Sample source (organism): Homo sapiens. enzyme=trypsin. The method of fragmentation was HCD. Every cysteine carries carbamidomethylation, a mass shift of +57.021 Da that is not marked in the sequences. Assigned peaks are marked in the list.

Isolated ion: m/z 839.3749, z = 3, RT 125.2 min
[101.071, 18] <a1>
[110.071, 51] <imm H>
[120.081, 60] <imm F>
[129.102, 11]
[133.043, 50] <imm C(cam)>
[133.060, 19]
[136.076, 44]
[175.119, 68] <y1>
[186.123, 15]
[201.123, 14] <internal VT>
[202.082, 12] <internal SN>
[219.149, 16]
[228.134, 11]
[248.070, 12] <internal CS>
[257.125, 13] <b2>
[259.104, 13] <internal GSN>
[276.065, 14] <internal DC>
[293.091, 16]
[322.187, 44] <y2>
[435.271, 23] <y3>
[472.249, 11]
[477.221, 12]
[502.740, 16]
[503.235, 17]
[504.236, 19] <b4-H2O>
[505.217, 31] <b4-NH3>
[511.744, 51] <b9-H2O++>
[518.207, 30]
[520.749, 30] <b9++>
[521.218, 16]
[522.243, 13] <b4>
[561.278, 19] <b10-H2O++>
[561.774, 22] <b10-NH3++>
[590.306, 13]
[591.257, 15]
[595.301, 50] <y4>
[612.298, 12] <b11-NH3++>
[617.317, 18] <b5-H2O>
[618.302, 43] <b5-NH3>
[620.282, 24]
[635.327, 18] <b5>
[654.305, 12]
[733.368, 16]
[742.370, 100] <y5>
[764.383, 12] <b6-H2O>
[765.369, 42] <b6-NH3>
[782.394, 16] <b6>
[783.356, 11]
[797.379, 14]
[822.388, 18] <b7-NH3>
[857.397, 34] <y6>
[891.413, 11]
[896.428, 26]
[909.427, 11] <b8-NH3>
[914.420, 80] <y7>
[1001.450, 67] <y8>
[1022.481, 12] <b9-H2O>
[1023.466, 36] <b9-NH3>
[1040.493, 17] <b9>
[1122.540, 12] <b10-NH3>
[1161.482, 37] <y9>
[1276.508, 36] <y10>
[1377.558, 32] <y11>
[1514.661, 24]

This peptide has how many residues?
Residues: 21.

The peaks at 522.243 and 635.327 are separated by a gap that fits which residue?
With a residue mass of 113.084, leucine or isoleucine (L/I) matches the gap of 113.084.

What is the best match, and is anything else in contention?
QQQHLFGSNVTDCSGN[Deamidated]FCLFR (confidence 99%)

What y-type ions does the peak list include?
y1, y2, y3, y4, y5, y6, y7, y8, y9, y10 and y11.

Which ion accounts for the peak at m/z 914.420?
m/z 914.420, ion y7, the last 7 residues (GNFCLFR), charge 1+.